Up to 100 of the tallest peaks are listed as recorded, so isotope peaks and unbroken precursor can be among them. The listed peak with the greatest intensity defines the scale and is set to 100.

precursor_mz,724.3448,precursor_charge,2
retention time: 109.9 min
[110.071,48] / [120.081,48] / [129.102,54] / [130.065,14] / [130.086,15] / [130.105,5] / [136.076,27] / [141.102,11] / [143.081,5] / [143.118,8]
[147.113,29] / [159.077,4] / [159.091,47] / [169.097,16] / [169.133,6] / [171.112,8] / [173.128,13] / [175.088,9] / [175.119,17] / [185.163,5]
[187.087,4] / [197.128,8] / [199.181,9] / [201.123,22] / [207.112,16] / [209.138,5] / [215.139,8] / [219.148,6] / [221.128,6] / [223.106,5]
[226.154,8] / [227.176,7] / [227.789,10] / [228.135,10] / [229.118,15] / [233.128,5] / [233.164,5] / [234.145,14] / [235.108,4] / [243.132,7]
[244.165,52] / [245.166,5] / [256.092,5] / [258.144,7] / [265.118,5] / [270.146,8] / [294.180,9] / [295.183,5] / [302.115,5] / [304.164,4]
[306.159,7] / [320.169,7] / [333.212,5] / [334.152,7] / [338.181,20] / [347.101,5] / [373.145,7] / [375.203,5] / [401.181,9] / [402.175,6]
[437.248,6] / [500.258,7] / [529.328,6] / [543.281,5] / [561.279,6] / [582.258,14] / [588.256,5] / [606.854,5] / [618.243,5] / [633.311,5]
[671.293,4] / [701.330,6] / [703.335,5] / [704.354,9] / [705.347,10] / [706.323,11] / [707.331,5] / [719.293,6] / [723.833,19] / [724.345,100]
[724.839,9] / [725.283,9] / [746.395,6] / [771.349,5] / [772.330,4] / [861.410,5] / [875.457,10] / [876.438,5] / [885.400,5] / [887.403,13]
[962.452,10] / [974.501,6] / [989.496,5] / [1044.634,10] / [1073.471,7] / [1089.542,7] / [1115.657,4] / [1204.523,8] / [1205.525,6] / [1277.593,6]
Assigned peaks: y1 at 147.113 | y2 at 244.165 | y3 at 375.203 | y4 at 561.279 | y6 at 861.410 | y7 at 962.452 | b3 at 373.145 | b7 at 887.403 | b8 at 1073.471 | b9 at 1204.523 | y1-H2O at 129.102 | y1-NH3 at 130.086 | y2-H2O at 226.154 | b6-H2O at 706.323 | a2 at 159.077 | precursor^2+ at 724.345 | THY internal at 402.175 | THYW internal at 588.256 | imm. H at 110.071 | imm. Y at 136.076 | imm. W at 159.091 | y1-H2O 13C at 130.105 | y2 13C at 245.166 | b6-H2O 13C at 707.331 | b9 13C at 1205.525
Sequence: ADWLTHYWMPK, probability 0.99
Formula: C70H94N16O16S; Backbone bonds with an ion: 7 of 10; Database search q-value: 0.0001; Source protein: Asparagine synthetase [glutamine-hydrolyzing] (Asns, Q61024); Location: 530-540; Order not fixed by the main ion series: A1-W3, H6-Y7

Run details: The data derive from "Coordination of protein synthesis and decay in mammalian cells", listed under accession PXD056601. Species: Mus musculus. Protease used: trypsin. Instrument used: Orbitrap Exploris 480. Fragmentation used: HCD.